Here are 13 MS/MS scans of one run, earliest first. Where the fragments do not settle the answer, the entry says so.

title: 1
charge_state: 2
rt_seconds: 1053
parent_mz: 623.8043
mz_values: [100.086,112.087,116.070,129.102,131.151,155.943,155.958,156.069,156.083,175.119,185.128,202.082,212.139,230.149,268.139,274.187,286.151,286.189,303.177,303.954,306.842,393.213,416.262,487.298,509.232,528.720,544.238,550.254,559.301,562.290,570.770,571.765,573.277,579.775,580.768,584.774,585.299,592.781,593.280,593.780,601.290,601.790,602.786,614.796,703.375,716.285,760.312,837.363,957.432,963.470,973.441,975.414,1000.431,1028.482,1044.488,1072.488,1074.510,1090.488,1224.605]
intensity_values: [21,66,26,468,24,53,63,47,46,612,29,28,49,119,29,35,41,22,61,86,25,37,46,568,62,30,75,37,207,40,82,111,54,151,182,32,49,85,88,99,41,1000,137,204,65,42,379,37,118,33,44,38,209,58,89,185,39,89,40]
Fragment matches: 175.119 = y1+; 303.177 = y2+; 416.262 = y3+; 487.298 = y4+; 703.375 = y6+; 509.232 = y8++; 573.277 = y9++; 230.149 = b2+; 393.213 = b3+; 544.238 = b4+; 760.312 = b6+; 1072.488 = b9+; 286.151 = y2-NH3+; 585.299 = y5-NH3+; 837.363 = y7-NH3+; 1000.431 = y8-NH3+; 212.139 = b2-H2O+; 614.796 = parent-H2O++; 185.128 = internal-AI; 112.087 = immonium R-NH3
Rank 1: TKYETDAIQR and a sodium ion in place of a proton (+21.982 Da), position not fixed by the fragments
P(correct): 90%

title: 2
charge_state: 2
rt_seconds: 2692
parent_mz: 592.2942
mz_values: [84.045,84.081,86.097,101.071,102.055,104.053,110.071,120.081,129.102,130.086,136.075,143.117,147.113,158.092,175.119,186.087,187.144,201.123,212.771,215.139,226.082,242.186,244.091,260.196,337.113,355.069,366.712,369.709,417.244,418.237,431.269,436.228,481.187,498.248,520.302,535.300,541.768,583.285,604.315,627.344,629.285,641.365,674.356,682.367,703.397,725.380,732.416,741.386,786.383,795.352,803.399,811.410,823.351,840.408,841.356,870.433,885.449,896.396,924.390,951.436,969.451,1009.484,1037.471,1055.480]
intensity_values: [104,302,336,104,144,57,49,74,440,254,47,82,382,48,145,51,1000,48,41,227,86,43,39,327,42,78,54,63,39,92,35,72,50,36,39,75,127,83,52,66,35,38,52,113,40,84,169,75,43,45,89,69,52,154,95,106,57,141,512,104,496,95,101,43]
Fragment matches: 147.113 = y1+; 260.196 = y2+; 703.397 = y6+; 840.408 = y7+; 969.451 = y8+; 541.768 = y9++; 215.139 = b2+; 481.187 = b4+; 795.352 = b7+; 924.390 = b8+; 1037.471 = b9+; 129.102 = y1-H2O+; 130.086 = y1-NH3+; 242.186 = y2-H2O+; 951.436 = y8-H2O+; 187.144 = a2+; 896.396 = a8+; 1009.484 = a9+; 583.285 = parent-H2O++; 84.045 = immonium E-H2O; 84.081 = immonium K-NH3; 86.097 = immonium L/I; 101.071 = immonium Q; 102.055 = immonium E
Rank 1: TLEDQVSELK with a sodium ion in place of a proton (+21.982 Da); the site is not settled
P(correct): 90%

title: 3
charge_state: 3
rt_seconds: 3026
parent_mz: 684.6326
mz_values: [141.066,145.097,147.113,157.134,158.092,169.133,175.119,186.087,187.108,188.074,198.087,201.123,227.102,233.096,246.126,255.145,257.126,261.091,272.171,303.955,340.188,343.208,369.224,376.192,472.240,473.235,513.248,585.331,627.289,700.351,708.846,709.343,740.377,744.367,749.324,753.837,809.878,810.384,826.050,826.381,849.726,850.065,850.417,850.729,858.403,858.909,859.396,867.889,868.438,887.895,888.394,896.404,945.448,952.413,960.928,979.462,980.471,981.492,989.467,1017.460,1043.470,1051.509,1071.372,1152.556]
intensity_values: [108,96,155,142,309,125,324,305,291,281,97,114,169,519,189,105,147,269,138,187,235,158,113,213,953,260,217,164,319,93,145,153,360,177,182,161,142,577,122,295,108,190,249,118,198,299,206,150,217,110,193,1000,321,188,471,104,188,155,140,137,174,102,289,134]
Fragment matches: 175.119 = y1+; 376.192 = y3+; 513.248 = y4+; 257.126 = y4++; 627.289 = y5+; 740.377 = y6+; 868.438 = y7+; 753.837 = y12++; 810.384 = y13++; 867.889 = y14++; 896.404 = y15++; 960.928 = y16++; 261.091 = b2+; 1071.372 = b9+; 158.092 = y1-NH3+; 850.417 = y7-H2O+; 859.396 = y14-NH3++; 887.895 = y15-NH3++; 952.413 = y16-NH3++; 233.096 = a2+; 888.394 = y15-NH3++ isotope
Rank 1: MEGDLNEMEIQLNHSNR and a sodium ion in place of a proton (+21.982 Da), position not fixed by the fragments
P(correct): 90%

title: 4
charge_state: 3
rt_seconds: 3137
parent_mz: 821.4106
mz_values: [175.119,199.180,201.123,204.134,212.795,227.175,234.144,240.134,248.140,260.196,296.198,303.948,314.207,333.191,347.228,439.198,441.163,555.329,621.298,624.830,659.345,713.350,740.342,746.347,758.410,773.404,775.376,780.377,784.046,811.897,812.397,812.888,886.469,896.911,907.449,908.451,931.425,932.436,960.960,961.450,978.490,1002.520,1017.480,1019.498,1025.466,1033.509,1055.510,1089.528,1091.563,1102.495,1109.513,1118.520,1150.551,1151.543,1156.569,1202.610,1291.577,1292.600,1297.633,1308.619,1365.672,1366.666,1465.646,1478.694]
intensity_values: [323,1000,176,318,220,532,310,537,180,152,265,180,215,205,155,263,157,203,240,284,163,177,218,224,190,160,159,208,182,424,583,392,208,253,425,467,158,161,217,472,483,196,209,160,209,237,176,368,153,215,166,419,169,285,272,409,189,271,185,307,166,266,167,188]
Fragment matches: 204.134 = y2+; 659.345 = y6+; 758.410 = y7+; 886.469 = y8+; 1297.633 = y11+; 896.911 = y16++; 960.960 = y17++; 1025.466 = y18++; 1118.520 = y20++; 227.175 = b2+; 314.207 = b3+; 812.397 = y15-H2O++; 812.888 = y15-NH3++; 1109.513 = y20-H2O++; 296.198 = b3-H2O+; 780.377 = b14-NH3++; 199.180 = a2+
Rank 1: ILSVEKEDAGTYTFQVQNNVGK and a sodium ion in place of a proton (+21.982 Da), position not fixed by the fragments
P(correct): 40%

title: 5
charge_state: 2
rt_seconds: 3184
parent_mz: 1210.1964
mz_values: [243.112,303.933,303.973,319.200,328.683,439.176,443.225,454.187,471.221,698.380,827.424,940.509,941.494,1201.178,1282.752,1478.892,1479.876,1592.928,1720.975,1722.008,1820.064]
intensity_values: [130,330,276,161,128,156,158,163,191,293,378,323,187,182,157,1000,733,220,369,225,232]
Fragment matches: 1282.752 = y11+; 1478.892 = y13+; 1820.064 = y16+; 471.221 = b5+; 698.380 = b7+; 827.424 = b8+; 940.509 = b9+; 454.187 = b5-NH3+; 443.225 = a5+; 1201.178 = parent-NH3++
Rank 1: AGDNIKVEIPVLGRPKPTVTWK at M+1
P(correct): 90%
Elemental formula: C111H184N30O30
Calculated mass: 2417.3795 Da
Matched intensity: 51%
Bonds covered: 6 of 21
Order not fixed by the main ion series: A1-I5, P10-V11, L12-K22

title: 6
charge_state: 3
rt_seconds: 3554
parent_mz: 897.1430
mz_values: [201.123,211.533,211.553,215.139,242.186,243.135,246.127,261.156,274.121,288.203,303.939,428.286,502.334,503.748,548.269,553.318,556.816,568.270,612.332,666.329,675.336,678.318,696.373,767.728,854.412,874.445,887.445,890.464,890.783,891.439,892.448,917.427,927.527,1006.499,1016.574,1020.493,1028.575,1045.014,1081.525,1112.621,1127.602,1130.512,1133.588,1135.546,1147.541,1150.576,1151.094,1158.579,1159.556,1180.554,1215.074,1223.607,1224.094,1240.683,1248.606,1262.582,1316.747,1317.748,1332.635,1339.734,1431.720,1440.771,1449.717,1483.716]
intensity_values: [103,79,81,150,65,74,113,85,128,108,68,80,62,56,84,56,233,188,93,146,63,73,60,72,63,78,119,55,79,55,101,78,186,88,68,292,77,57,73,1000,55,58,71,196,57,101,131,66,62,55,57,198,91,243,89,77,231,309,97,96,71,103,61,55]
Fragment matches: 288.203 = y2+; 502.334 = y4+; 1112.621 = y10+; 556.816 = y10++; 1240.683 = y11+; 1339.734 = y12+; 1440.771 = y13+; 892.448 = b8+; 1006.499 = b9+; 503.748 = b9++; 1135.546 = b10+; 568.270 = b10++; 1248.606 = b11+; 675.336 = b12++; 1150.576 = b21++; 612.332 = y11-NH3++; 890.464 = y16-NH3++; 874.445 = b8-H2O+; 1332.635 = b12-NH3+; 666.329 = b12-H2O++; 1431.720 = b13-NH3+; 201.123 = internal-TV; 215.139 = internal-IT; 243.135 = internal-EL; 678.318 = internal-PLHSNE
Rank 1: TPLHSNELNEITVQPGGYHVLTLR at M+1
P(correct): 90%
Elemental formula: C119H190N34O37
Calculated mass: 2687.4031 Da
Matched intensity: 49%
Bonds covered: 10 of 23
Order not fixed by the main ion series: T1-L8, P15-V20, L23-R24

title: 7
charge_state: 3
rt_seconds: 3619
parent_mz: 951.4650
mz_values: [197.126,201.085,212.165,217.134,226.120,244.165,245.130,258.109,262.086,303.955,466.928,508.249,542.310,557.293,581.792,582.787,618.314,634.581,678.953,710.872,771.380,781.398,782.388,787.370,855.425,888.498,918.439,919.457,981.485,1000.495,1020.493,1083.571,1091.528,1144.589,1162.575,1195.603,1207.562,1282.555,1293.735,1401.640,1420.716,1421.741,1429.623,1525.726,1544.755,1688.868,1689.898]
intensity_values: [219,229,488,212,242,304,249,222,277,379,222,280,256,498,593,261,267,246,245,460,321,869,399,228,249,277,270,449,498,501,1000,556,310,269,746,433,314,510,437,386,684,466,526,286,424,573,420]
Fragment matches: 981.485 = y8+; 1195.603 = y10+; 1420.716 = y12+; 201.085 = b2+; 1282.555 = b11+; 1429.623 = b12+
Rank 1: AEYEEDRGKGFFPQTITQEYEAIK at M+3
P(correct): 60%

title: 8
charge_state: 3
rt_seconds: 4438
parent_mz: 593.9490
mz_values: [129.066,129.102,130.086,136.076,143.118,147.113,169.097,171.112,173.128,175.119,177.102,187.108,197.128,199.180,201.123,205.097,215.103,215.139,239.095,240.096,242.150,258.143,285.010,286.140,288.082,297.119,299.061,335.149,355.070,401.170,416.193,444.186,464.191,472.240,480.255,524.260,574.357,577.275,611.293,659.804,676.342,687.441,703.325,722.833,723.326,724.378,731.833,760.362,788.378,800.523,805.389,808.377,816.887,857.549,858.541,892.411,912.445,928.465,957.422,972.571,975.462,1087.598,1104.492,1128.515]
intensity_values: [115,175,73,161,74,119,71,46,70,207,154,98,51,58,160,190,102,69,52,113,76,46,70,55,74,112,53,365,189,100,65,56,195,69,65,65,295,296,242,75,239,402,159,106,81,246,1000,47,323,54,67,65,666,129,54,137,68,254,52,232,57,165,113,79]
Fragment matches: no ion series assigned
Rank 1: not identified

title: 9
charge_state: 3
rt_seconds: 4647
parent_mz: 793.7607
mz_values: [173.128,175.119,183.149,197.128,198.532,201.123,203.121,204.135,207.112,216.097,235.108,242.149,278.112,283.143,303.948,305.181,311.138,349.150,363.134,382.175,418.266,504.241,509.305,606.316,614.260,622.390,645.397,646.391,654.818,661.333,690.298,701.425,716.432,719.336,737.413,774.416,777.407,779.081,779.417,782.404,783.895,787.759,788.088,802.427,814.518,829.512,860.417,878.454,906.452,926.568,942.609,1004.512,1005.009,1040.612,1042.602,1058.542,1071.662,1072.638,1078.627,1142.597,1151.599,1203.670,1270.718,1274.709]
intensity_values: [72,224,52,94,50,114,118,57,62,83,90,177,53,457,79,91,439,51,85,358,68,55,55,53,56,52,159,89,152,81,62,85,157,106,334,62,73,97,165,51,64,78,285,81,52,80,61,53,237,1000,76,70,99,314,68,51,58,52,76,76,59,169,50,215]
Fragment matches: 175.119 = y1+; 701.425 = y6+; 814.518 = y7+; 942.609 = y8+; 1071.662 = y9+; 737.413 = y12++; 242.149 = b3+; 777.407 = b8+; 906.452 = b9+; 654.818 = b12++; 719.336 = b13++; 1004.512 = y17-NH3++; 878.454 = a9+; 787.759 = parent-H2O+++; 788.088 = parent-NH3+++; 1005.009 = y17-NH3++ isotope
Rank 1: AGLLGTLEEMRDEKLAQLITR and a sodium ion in place of a proton (+21.982 Da), position not fixed by the fragments
P(correct): 40%

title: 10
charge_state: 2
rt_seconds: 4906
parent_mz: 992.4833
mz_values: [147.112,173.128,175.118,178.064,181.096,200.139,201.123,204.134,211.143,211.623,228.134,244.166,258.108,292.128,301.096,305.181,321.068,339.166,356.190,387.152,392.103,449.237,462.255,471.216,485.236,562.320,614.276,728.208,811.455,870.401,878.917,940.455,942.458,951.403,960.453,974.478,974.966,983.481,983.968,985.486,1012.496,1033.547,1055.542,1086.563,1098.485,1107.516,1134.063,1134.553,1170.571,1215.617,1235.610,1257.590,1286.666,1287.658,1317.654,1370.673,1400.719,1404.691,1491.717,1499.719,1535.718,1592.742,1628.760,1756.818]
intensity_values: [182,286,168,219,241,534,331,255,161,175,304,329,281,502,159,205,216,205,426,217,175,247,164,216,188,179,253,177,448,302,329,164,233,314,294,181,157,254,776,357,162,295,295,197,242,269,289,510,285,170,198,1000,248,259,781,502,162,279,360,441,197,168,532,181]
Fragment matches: 147.112 = y1+; 204.134 = y2+; 305.181 = y3+; 449.237 = y5+; 562.320 = y6+; 1033.547 = y10+; 1170.571 = y11+; 1257.590 = y12+; 1370.673 = y13+; 1499.719 = y14+; 1628.760 = y15+; 1756.818 = y16+; 878.917 = y16++; 228.134 = b2+; 356.190 = b3+; 485.236 = b4+; 614.276 = b5+; 951.403 = b8+; 1535.718 = b13+; 1592.742 = b14+; 870.401 = y16-NH3++; 339.166 = b3-NH3+; 200.139 = a2+; 983.481 = parent-H2O++; 983.968 = parent-NH3++; 173.128 = internal-IS-CO; 201.123 = internal-IS; 258.108 = internal-QE; 387.152 = internal-QEE
Rank 1: NLQEEISDLTEQLGSTGK and a sodium ion in place of a proton (+21.982 Da), position not fixed by the fragments
P(correct): 90%

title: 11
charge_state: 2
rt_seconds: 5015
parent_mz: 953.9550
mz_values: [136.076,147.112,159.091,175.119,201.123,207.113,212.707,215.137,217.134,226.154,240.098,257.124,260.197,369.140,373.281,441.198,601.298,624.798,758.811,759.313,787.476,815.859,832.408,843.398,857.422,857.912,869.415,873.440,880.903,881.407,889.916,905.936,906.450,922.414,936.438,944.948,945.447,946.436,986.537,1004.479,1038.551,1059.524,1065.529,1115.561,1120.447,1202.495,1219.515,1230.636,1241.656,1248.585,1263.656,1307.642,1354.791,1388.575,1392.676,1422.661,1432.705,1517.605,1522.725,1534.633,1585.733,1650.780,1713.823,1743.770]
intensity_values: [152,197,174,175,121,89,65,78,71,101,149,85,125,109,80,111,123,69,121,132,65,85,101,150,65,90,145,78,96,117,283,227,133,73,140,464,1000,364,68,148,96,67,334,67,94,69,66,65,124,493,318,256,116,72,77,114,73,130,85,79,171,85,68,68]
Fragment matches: 147.112 = y1+; 260.197 = y2+; 373.281 = y3+; 787.476 = y6+; 1263.656 = y10+; 1392.676 = y11+; 1650.780 = y13+; 889.916 = y14++; 257.124 = b2+; 1120.447 = b9+; 1219.515 = b10+; 1534.633 = b12+; 881.407 = y14-NH3++; 240.098 = b2-NH3+; 369.140 = b3-NH3+; 1202.495 = b10-NH3+; 1388.575 = b11-NH3+; 1517.605 = b12-NH3+; 1743.770 = b14-NH3+; 944.948 = parent-H2O++; 945.447 = parent-NH3++; 159.091 = immonium W
Rank 1: QQEEEPEIDVWELLK, carrying a sodium ion in place of a proton (+21.982 Da) at an undetermined site
P(correct): 90%

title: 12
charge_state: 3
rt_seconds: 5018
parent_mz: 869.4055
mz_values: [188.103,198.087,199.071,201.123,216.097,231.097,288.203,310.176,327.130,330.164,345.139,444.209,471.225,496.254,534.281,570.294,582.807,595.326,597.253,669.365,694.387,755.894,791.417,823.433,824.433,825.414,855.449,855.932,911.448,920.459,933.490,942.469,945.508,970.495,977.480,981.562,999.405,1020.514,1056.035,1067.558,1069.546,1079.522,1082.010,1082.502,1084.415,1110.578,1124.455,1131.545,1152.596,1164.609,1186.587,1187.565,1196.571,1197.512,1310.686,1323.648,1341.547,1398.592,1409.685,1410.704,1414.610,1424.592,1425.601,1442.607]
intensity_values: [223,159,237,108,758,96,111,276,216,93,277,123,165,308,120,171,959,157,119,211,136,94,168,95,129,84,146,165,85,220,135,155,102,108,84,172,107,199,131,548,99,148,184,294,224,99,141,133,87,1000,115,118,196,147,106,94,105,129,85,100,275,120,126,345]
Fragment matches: 310.176 = y2+; 496.254 = y3+; 595.326 = y4+; 694.387 = y5+; 823.433 = y6+; 970.495 = y7+; 1067.558 = y8+; 534.281 = y8++; 1164.609 = y9+; 582.807 = y9++; 1409.685 = y12+; 1082.010 = y18++; 1131.545 = y19++; 216.097 = b2+; 345.139 = b3+; 444.209 = b4+; 1084.415 = b9+; 1197.512 = b10+; 1341.547 = b12+; 1442.607 = b13+; 1187.565 = y20-NH3++; 198.087 = b2-H2O+; 199.071 = b2-NH3+; 327.130 = b3-H2O+; 1424.592 = b13-H2O+; 1425.601 = b13-NH3+; 188.103 = a2+; 1414.610 = a13+; 201.123 = internal-SL; 231.097 = internal-TE; 330.164 = internal-TEV; 471.225 = internal-PPFE; 570.294 = internal-PPFEV
Rank 1: NTEVSLEC(cam)ELSGTPPFEVVWYK and a sodium ion in place of a proton (+21.982 Da), position not fixed by the fragments
P(correct): 90%

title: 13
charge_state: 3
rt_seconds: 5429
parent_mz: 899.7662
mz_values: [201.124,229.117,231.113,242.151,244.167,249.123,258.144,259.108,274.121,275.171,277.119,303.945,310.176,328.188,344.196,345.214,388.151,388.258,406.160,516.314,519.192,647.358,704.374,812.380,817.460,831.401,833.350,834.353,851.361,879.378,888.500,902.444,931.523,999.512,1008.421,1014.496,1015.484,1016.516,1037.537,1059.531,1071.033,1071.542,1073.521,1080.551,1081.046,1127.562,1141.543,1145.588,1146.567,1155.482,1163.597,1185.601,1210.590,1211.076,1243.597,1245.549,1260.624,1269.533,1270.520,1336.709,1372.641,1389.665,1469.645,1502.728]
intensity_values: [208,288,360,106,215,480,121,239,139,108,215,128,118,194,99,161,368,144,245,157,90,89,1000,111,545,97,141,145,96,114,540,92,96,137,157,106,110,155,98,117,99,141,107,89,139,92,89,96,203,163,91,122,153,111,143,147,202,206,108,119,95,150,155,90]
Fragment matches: 275.171 = y2+; 388.258 = y3+; 516.314 = y4+; 647.358 = y5+; 704.374 = y6+; 817.460 = y7+; 888.500 = y8+; 1145.588 = y10+; 1260.624 = y11+; 1389.665 = y12+; 1502.728 = y13+; 1037.537 = y18++; 1081.046 = y19++; 1146.567 = y20++; 1211.076 = y21++; 277.119 = b2+; 406.160 = b3+; 851.361 = b7+; 258.144 = y2-NH3+; 999.512 = y9-NH3+; 1243.597 = y11-NH3+; 1372.641 = y12-NH3+; 259.108 = b2-H2O+; 388.151 = b3-H2O+; 519.192 = b4-H2O+; 833.350 = b7-H2O+; 249.123 = a2+; 242.151 = internal-QL; 834.353 = b7-H2O+ isotope
Rank 1: EFEMSNLQ(deam)SKIEDEQALGMQLQK
P(correct): 55%
Other candidates: EFEMSNLQSKIEDEQALGMQLQK at M+1 35%

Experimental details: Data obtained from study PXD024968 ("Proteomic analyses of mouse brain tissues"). Species: Mus musculus. Proteins were proteolysed with trypsin. Mass spectrometer: Q Exactive HF. Fragmentation method: HCD.